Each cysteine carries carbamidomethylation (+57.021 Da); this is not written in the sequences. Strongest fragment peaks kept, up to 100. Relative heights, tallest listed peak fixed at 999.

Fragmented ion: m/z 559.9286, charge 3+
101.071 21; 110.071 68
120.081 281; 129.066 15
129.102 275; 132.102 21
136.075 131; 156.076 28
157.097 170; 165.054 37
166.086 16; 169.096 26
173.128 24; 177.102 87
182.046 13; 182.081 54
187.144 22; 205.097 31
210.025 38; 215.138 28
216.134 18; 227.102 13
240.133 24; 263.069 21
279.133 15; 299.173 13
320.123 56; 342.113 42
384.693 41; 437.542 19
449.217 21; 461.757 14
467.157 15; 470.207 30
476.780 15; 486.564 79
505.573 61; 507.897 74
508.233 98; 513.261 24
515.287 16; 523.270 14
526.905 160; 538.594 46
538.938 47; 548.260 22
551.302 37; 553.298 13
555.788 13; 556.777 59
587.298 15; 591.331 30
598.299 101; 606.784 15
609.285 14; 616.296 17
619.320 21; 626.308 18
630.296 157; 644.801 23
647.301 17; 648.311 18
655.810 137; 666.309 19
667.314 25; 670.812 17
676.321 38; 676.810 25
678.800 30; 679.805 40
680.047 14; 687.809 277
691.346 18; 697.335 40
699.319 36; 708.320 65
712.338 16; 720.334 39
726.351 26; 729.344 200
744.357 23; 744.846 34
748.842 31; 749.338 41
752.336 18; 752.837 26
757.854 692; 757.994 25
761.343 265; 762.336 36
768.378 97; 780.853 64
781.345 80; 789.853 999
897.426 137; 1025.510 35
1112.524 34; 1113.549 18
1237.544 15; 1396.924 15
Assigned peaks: {"y(1)": 182.081, "y(2)": 342.113, "y(3)": 470.207, "y(4)": 626.308, "y(5)": 697.335, "y(6)": 768.378, "y(6)²⁺": 384.693, "y(7)": 897.426, "y(7)²⁺": 449.217, "y(8)": 1025.510, "y(8)²⁺": 513.261, "y(9)²⁺": 556.777, "y(10)²⁺": 630.296, "y(11)²⁺": 687.809, "y(12)²⁺": 761.343, "y(12)³⁺": 507.897, "y(13)²⁺": 789.853, "y(13)³⁺": 526.905, "b(2)": 157.097, "b(7)": 781.345, "b(13)²⁺": 748.842, "y(4)-NH3": 609.285, "y(9)-NH3²⁺": 548.260, "y(10)-CH4SO²⁺": 598.299, "y(11)-CH4SO²⁺": 655.810, "y(11)-H2O²⁺": 678.800, "y(12)-CH4SO²⁺": 729.344, "y(12)-H2O²⁺": 752.336, "y(12)-NH3²⁺": 752.837, "y(13)-CH4SO²⁺": 757.854, "y(13)-H2O²⁺": 780.853, "a(2)": 129.102, "precursor-CH4SO³⁺": 538.594, "int(GF-CO)": 177.102, "int(GF)": 205.097, "int(SK)": 216.134, "int(DM(ox))": 263.069, "int(GFD)": 320.123, "int(GFDM(ox))": 467.157, "imm. F": 120.081, "imm. Y": 136.075, "y(12)³⁺+i": 508.233, "b(13)²⁺+i": 749.338}
ID: VGFDM(ox)SKEAARKCY
Confidence: 99%
Mods: oxidation on M5; Calculated monoisotopic mass: 1676.7651 Da; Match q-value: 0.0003; Species: Homo sapiens; Specificity: one end was not made by the enzyme; Order not shown by the fragments: none

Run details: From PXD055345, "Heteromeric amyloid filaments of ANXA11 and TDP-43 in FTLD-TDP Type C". The biological material was derived from Homo sapiens. Experimental condition: material: prefrontal cortex, sarkosyl-insoluble filament extract; clinical group: FTLD-TDP type C; extract: sarkosyl-insoluble, chymotrypsin digest; fraction: 2. Enzymatic digestion was performed using chymotrypsin. Data were collected with HCD fragmentation on Q Exactive Plus.